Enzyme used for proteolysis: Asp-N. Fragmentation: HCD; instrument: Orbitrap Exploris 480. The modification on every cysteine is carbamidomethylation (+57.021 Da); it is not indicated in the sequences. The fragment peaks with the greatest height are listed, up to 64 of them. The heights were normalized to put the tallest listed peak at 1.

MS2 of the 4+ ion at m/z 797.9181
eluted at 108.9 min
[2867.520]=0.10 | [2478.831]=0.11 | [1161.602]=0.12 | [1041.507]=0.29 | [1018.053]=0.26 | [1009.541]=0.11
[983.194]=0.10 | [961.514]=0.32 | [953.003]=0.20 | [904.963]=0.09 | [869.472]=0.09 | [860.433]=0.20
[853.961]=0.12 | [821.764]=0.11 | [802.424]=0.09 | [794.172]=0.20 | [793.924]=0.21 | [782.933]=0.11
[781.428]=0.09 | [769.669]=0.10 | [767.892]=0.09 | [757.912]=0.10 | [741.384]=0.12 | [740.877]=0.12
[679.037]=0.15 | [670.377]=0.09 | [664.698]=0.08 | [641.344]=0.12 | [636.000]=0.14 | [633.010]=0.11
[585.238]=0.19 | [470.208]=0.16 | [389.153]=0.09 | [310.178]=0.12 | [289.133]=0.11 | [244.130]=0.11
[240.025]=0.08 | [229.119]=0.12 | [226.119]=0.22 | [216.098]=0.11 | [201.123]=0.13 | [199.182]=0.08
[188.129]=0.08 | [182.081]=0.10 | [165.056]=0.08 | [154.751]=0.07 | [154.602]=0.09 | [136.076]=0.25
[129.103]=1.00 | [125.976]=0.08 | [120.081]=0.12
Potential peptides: {"DKDKLKTCTFKDIITNLLNTKLDCKY": "90%"}
Mods: only the fixed ones; Theoretical neutral mass: 3187.6621 Da; Bonds covered: 10 of 25; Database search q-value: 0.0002; Order not shown by the fragments: D1-K2, D3-D12, T15-N16, N19-L22
Marked peaks: 961.51 [b16²⁺], 1041.51 [y8], 1018.05 [b17²⁺], 136.08 [immonium Y], 226.12 [b2-H2O], 953.00 [b16-NH3²⁺], 585.24 [y4], 470.21 [y3], 679.04 [b17³⁺], 641.34 [b16³⁺], 120.08 [immonium F], 310.18 [y2], 741.38 [b12²⁺+i], 853.96 [b14²⁺], 740.88 [b12²⁺], 244.13 [b2], 1009.54 [b17-NH3²⁺], 182.08 [y1], 389.15 [internal LDC]